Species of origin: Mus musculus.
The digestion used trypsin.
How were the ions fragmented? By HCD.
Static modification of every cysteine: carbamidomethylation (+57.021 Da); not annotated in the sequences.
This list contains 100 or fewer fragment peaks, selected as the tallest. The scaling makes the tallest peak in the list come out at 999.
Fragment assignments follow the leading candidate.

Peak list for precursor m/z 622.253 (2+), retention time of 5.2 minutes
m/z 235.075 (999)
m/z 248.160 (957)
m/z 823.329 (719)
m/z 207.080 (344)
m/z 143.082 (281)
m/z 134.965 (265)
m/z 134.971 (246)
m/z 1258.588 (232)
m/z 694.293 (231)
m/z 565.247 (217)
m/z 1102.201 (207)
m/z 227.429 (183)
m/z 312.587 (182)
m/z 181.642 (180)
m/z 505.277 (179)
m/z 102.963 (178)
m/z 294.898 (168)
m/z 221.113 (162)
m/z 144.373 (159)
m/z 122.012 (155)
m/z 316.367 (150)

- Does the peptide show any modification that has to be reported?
  Yes (oxidation on M1).

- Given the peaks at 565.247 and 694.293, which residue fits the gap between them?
  The residue mass of glutamate (E) is 129.043, which matches the gap of 129.046.

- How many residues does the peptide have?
  Residues: 11.

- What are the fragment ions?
  248.160 y2+ +TK; 565.247 y5+ +DSD; 694.293 y6+ +E; 823.329 y7+ +E; 235.075 b2+ +M(+15.99)S; 207.080 a2+

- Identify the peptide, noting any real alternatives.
    M(+15.99)SSVEEDSDTK: very high, 99%

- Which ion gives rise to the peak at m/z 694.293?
  That peak, m/z 694.293, is y6+: the last 6 residues (EDSDTK), charge 1+.